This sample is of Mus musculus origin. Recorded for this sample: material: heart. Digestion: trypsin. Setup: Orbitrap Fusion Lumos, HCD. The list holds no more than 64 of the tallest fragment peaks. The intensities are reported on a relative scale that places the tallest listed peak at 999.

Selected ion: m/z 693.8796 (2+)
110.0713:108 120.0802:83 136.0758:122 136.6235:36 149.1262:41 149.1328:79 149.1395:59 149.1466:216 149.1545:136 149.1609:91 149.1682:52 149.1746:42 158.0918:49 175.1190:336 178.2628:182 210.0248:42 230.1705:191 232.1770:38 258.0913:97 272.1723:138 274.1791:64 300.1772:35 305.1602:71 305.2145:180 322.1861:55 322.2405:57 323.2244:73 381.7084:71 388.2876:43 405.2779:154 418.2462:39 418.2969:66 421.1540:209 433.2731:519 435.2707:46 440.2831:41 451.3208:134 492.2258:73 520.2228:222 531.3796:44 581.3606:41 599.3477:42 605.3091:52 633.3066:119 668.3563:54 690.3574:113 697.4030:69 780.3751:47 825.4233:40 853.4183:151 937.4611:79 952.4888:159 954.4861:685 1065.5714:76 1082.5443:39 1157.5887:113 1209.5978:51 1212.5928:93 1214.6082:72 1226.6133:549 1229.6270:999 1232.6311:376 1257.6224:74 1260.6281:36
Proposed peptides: {"[TMTpro]-QPC[Carbamidomethyl]YVLFR": "high, 99%"}
Modified residues: a TMTpro tag on the N-terminus and carbamidomethylation on C3; Formula: C58[13C]7H100N14[15N]2O15S; Calculated mass: 1385.7450 Da; Mass error: -0.3 ppm; Observed mass: 1385.745 Da
Fragment ions: 120.0802 F immonium | 136.0758 Y immonium | 158.0918 y1-NH3 | 175.1190 y1 | 305.1602 y2-NH3 | 305.2145 tag ion | 322.1861 y2 | 405.2779 a1 | 418.2462 y3-NH3 | 421.1540 int PC[Carbamidomethyl]Y | 433.2731 b1 | 435.2707 y3 | 520.2228 int PC[Carbamidomethyl]YV | 633.3066 int PC[Carbamidomethyl]YVL | 690.3574 b3 | 697.4030 y5 | 780.3751 int PC[Carbamidomethyl]YVLF | 825.4233 a4 | 853.4183 b4 | 937.4611 y7-NH3 | 952.4888 b5 | 954.4861 y7 | 1065.5714 b6